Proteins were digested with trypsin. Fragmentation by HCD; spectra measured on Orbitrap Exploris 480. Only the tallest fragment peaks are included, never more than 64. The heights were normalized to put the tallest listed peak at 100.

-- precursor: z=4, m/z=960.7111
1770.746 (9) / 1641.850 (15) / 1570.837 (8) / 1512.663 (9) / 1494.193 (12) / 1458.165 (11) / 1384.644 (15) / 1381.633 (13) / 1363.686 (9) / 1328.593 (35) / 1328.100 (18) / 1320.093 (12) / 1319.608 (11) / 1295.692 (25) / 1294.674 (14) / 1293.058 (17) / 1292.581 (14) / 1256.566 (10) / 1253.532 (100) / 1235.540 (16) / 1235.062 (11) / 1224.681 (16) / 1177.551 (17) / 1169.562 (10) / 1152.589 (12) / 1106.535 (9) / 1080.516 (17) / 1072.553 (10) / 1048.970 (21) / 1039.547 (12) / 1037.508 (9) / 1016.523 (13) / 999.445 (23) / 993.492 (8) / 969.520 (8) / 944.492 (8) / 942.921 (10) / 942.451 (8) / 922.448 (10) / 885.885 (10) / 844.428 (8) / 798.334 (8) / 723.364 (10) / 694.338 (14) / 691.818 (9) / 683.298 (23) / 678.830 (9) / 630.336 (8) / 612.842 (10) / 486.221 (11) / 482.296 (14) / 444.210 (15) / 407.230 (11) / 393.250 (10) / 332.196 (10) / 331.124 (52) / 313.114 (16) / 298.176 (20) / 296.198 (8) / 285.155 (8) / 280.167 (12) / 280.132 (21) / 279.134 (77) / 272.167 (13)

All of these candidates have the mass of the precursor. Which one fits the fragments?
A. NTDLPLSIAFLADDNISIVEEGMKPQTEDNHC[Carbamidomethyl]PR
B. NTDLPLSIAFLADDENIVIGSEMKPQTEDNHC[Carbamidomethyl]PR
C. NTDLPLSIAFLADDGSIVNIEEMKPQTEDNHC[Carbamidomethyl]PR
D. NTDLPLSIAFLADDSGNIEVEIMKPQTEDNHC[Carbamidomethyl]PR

NTDLPLSIAFLADDGSIVNIEEMKPQTEDNHC[Carbamidomethyl]PR, option C. b and y ions with a match: 15 for A, 16 for B, 19 for C and 15 for D.

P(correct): 0.99
Interpreted peaks:
272.167: y2
280.167: internal PLS-H2O
298.176: internal PLS
313.114: b3-H2O
331.124: b3
332.196: internal IAF
444.210: b4
482.296: internal PLSIA
486.221: internal NIEE
683.298: y5
723.364: b7-H2O
798.334: y6
885.885: y14++
999.445: y16++
1048.970: y17++
1072.553: b10
1177.551: y20++
1235.062: y21++
1235.540: y10-H2O
1253.532: y10
1292.581: y22++
1328.100: y23++
1328.593: y23++ 13C
1381.633: y11
1384.644: y24++
1458.165: y25++
1512.663: y12
1770.746: y14